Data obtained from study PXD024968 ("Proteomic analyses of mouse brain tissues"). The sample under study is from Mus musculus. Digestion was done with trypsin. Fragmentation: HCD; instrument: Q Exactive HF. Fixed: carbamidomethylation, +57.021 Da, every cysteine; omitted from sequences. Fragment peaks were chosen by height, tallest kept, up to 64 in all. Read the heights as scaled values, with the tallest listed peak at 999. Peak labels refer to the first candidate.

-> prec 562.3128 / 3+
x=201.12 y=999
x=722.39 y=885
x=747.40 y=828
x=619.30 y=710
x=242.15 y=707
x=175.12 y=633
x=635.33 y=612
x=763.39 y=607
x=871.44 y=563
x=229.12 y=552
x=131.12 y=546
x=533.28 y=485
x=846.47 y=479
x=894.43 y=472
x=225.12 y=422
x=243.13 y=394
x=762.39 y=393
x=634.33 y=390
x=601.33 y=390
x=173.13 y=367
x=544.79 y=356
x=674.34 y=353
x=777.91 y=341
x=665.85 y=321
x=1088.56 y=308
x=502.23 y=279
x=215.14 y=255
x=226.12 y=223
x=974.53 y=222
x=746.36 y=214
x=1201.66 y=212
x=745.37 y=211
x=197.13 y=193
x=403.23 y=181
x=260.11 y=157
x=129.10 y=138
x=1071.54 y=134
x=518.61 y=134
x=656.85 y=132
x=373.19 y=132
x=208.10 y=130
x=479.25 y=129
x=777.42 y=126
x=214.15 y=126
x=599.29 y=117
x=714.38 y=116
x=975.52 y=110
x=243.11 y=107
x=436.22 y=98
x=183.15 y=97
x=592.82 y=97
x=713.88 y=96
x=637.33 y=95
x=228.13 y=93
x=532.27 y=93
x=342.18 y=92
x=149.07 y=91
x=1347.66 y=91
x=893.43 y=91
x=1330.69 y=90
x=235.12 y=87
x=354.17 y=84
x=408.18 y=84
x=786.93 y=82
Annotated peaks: internal ID-CO = 201.12, y12^2+ = 722.39, y6 = 747.40, y5 = 619.30, b2 = 242.15, y1 = 175.12, internal ID = 229.12, y7 = 846.47, b2-NH3 = 225.12, internal LE = 243.13, y10^2+ = 601.33, y9^2+ = 544.79, y13-NH3^2+ = 777.91, y11^2+ = 665.85, y9 = 1088.56, internal LE-CO = 215.14, y8 = 974.53, y10 = 1201.66, y3 = 403.23, y9-NH3 = 1071.54, y11-H2O^2+ = 656.85, y8-NH3^2+ = 479.25, y13-H2O^2+ = 777.42, a2 = 214.15, y12-NH3^2+ 13C = 714.38, internal NQ = 243.11, y10-NH3^2+ = 592.82, y12-NH3^2+ = 713.88, internal LN = 228.13, y4 = 532.27, y11 = 1330.69
First choice: IQLELNQVKSEIDR
Match confidence: confident, 99%
Chemical formula: C72H125N21O25
Calculated monoisotopic mass: 1683.9155 Da
Mass error: +0.6 ppm
Share of listed intensity explained: 57%
Bond coverage: 11 of 13
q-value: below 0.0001
Neutral mass: 1683.917 Da
Order taken from the database: I1-Q2, I12-D13